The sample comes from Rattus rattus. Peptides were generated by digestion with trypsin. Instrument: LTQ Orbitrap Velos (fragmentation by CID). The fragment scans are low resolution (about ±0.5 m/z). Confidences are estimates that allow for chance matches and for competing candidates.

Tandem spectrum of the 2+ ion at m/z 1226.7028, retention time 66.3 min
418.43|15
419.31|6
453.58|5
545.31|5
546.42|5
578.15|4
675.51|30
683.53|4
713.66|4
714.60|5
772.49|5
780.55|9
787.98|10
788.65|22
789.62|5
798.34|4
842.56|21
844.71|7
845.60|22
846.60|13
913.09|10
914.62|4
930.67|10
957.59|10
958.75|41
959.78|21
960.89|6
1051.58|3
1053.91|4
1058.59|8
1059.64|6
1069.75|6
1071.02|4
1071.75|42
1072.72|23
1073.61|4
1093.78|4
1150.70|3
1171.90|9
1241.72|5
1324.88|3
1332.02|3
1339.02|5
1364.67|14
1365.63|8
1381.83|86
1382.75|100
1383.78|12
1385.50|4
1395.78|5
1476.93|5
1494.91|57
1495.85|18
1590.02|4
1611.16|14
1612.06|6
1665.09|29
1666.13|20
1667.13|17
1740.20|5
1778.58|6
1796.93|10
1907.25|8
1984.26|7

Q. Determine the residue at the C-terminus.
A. P, proline.

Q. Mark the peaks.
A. {"713.66": "y7", "842.56": "y8", "957.59": "y9", "1058.59": "y10", "1171.90": "y11", "1381.83": "y13", "1494.91": "y14", "1665.09": "y16", "1907.25": "y18", "418.43": "b1", "546.42": "b2", "675.51": "b3", "788.65": "b4", "845.60": "b5", "958.75": "b6", "1071.75": "b7", "1611.16": "b12", "1740.20": "b13", "1476.93": "y14-H2O", "1590.02": "y15-H2O", "1053.91": "b7-H2O", "1150.70": "b8-H2O", "930.67": "a6", "789.62": "b4 isotope", "846.60": "b5 isotope", "959.78": "b6 isotope", "1059.64": "y10 isotope", "1072.72": "b7 isotope", "1495.85": "y14 isotope", "1612.06": "b12 isotope", "1666.13": "y16 isotope"}

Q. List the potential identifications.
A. (itraq8)-LQELGLLPLLTDEGSVRPTP
Reliability: very strong
Alternatives: none found

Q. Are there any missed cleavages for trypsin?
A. None were missed.

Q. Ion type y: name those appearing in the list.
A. y7, y8, y9, y10, y11, y13, y14, y16 and y18.

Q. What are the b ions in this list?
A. b1, b2, b3, b4, b5, b6, b7, b12 and b13.